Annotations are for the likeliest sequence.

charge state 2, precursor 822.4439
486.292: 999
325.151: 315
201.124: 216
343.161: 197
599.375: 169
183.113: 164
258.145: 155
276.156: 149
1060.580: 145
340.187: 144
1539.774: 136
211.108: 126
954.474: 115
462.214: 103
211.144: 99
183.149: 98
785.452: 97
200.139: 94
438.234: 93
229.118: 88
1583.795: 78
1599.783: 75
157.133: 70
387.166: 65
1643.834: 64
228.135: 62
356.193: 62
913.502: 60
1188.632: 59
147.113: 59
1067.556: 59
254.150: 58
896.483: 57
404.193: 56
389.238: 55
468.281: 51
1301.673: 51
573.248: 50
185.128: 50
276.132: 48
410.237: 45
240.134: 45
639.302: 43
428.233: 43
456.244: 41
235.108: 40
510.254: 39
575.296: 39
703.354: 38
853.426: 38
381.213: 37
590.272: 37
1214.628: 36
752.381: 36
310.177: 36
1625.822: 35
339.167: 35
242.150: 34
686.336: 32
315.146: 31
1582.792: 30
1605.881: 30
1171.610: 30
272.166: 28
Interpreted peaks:
m/z 147.113: y1 +K
m/z 276.156: y2 +E
m/z 389.238: y3 +I
m/z 486.292: y4 +P
m/z 599.375: y5 +L
m/z 785.452: y6 +W
m/z 913.502: y7 +Q
m/z 1060.580: y8 +F
m/z 1188.632: y9 +Q
m/z 229.118: b2 +EV
m/z 343.161: b3 +N
m/z 456.244: b4 +L
m/z 258.145: y2-H2O
m/z 468.281: y4-H2O
m/z 896.483: y7-NH3
m/z 1171.610: y9-NH3
m/z 211.108: b2-H2O
m/z 325.151: b3-H2O
m/z 438.234: b4-H2O
m/z 201.124: a2
m/z 183.149: internal-LP-CO
m/z 200.139: internal-NL-CO
m/z 211.144: internal-LP
m/z 228.135: internal-NL
m/z 242.150: internal-LQ
m/z 276.132: internal-QF
m/z 315.146: internal-QW
m/z 340.187: internal-PIE
m/z 356.193: internal-NLQ
m/z 404.193: internal-QFQ
m/z 462.214: internal-FQW
m/z 575.296: internal-FQWL
m/z 590.272: internal-QFQW
Putative IDs:
1. EVNLQFQWLPIEK (confidence 0.99)
Modified residues: none
Chemical formula: C78H118N18O21
Error: +0.8 ppm
Matched intensity: 71%
Bonds covered: 11 of 12
Observed mass: 1642.873 Da
Order taken from the database: E1-V2
Probably mixed in: ALSASFLTTLEEAYK [z=2] - b2 185.128, y2 310.177, y3 381.213, y4 510.254, y6 752.381, y7 853.426, y8 954.474, y9 1067.556, y10 1214.628

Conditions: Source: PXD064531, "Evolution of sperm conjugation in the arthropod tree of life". Recorded for this sample: organism: Cuerna striata; material: spermatostyles (pooled from several males); extract: SDS-PAGE gel slice, in-gel tryptic digest; fraction: gel slice 3. Protease: trypsin. Acquisition was done on Orbitrap Fusion Lumos.